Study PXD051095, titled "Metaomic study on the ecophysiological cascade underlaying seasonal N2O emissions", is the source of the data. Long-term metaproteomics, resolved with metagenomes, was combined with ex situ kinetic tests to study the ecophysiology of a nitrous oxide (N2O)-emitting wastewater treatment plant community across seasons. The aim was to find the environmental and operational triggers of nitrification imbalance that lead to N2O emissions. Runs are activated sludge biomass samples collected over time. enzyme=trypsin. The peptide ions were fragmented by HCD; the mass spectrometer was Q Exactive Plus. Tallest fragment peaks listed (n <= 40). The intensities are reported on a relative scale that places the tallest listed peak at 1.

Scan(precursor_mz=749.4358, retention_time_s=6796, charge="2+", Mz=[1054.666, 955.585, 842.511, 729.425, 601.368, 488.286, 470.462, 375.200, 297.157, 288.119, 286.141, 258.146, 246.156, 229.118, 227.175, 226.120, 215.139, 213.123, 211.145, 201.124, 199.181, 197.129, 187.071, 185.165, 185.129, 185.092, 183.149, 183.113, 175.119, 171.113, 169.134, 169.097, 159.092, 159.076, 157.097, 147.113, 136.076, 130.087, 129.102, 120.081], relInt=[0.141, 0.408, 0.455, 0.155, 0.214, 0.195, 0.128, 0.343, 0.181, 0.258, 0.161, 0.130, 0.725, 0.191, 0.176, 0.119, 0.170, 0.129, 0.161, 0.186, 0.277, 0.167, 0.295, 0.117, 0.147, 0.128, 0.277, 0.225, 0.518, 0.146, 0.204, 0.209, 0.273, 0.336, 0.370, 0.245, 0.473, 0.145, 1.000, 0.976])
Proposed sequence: GVTGEVLLQLLEAR (0.99)
Modifications: none; Precursor mass error: +0.5 ppm; Intensity explained: 62%; Bonds covered: 11 of 13; Precursor neutral mass: 1496.857 Da; Stretches of unproven order: G1-V2, G4-E5
Fragment ions:
175.119  y1 +R
246.156  y2 +A
375.200  y3 +E
488.286  y4 +L
601.368  y5 +L
729.425  y6 +Q
842.511  y7 +L
955.585  y8 +L
1054.666  y9 +V
157.097  b2 +GV
258.146  b3 +T
297.157  b4-H2O
129.102  a2
159.076  int(TG)
183.113  int(VT-H2O)
187.071  int(GE)
199.181  int(LL-CO)
201.124  int(VT)
227.175  int(LL)
229.118  int(EV)
286.141  int(GEV)
288.119  int(TGE)